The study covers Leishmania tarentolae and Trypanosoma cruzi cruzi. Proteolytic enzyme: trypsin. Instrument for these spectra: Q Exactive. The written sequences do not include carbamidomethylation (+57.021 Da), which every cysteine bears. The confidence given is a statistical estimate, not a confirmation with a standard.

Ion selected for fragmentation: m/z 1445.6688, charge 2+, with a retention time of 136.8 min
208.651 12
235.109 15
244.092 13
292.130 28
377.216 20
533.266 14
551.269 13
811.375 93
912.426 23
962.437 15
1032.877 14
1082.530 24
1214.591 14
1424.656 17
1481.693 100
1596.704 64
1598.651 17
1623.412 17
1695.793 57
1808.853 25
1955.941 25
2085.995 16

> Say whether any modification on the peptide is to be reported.
Modifications to report: none.

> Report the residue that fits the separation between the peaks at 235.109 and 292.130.
The residue mass of glycine (G) is 57.021, which matches the gap of 57.021.

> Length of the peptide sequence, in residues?
Residue count: 27.

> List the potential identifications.
* YAGLQDASEFIVDGPNMGLTPYSGMTR, 99%

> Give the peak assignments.
| m/z | ion |
|---|---|
| 551.269 | y5 |
| 811.375 | y7 |
| 912.426 | y8 |
| 1082.530 | y10 |
| 1424.656 | y13 |
| 1481.693 | y14 |
| 1596.704 | y15 |
| 1695.793 | y16 |
| 1808.853 | y17 |
| 1955.941 | y18 |
| 235.109 | b2 |
| 292.130 | b3 |
| 533.266 | b5 |
| 244.092 | int. QD |